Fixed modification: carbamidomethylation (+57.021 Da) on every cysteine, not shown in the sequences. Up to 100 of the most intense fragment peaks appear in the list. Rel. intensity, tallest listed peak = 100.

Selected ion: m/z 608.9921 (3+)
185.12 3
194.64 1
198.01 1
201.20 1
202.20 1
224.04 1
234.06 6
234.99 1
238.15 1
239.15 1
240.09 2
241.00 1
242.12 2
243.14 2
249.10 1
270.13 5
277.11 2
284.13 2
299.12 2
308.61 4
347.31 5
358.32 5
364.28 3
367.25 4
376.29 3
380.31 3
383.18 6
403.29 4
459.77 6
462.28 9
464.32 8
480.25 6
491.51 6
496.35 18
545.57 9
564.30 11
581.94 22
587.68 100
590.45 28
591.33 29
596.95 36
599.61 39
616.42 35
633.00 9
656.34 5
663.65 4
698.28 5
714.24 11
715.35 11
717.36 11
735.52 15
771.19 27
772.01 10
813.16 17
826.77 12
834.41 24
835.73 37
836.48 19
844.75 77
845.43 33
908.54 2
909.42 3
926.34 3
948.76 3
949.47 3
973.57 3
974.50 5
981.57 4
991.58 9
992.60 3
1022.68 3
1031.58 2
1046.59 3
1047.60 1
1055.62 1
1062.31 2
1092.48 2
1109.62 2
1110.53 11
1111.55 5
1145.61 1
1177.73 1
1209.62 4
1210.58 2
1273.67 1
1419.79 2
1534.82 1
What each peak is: 270.13 y2; 383.18 y3; 616.42 y5; 991.58 y8; 496.35 y8++; 545.57 y9++; 1177.73 y10; 633.00 y11++; 714.24 y12++; 771.19 y13++; 844.75 y14++; 735.52 b6; 834.41 b7; 981.57 b8; 491.51 b8++; 1110.53 b9; 1209.62 b10; 835.73 b14++; 973.57 y8-H2O; 974.50 y8-NH3; 380.31 b3-H2O; 717.36 b6-H2O; 1092.48 b9-H2O; 992.60 y8 13C; 1111.55 b9 13C; 1210.58 b10 13C
Candidate: K[Label:13C(6)15N(2)]FNYSSVM[Oxidation]EVPK[Label:13C(6)15N(2)]IDK[Label:13C(6)15N(2)]
Estimated confidence: almost certain, 99%
Mods: a heavy SILAC label on K1, oxidation on M8, a heavy SILAC label on K12 and a heavy SILAC label on K15
Elemental formula: C63[13C]18H129N13[15N]6O25S
Matched intensity: 40%
Bonds covered: 13 of 14
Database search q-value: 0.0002
Protein match: Large ribosomal subunit protein uL5 (rplE, A6QJ80)
Location: 19-33
Precursor neutral mass: 1823.954 Da

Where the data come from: Material from Staphylococcus aureus subsp. aureus str. Newman was analysed. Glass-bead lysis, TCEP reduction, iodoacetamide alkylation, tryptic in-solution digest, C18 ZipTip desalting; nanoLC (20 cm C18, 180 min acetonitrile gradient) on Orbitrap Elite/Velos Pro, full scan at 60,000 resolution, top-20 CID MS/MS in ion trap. Experimental condition: strain: Newman; material: cells; medium: chemically defined medium without methionine; treatment: methionine addition after methionine deprivation; dose: 10 mM methionine. Digest: trypsin. MS2 resolution: low (0.5 m/z tolerance).